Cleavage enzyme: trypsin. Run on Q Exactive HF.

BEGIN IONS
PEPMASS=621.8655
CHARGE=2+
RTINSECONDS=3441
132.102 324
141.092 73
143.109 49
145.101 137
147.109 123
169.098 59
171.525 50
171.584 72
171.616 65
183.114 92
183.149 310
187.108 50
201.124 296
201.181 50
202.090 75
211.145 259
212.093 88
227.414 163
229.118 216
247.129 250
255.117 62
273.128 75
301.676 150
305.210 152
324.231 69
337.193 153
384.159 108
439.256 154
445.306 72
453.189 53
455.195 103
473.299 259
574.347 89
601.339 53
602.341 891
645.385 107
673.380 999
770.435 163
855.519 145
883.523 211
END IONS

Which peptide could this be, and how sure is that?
{"(+304.21)-PAEAPLLDL": "almost certain, 99%"}

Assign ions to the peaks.
ion	m/z
y1	132.102
internal-AP	169.098
internal-PL-CO	183.149
internal-PL	211.145
y2-H2O	229.118
y2	247.129
tag ion	305.210
internal-PLLD	439.256
a2	445.306
b2	473.299
a3	574.347
b3	602.341
a4	645.385
b4	673.380
b5	770.435
a6	855.519
b6	883.523

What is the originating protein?
Dynamin-2 (DNM1, A0A452F553), residues 855 to 863; the same sequence is also encoded elsewhere (other genes: 3).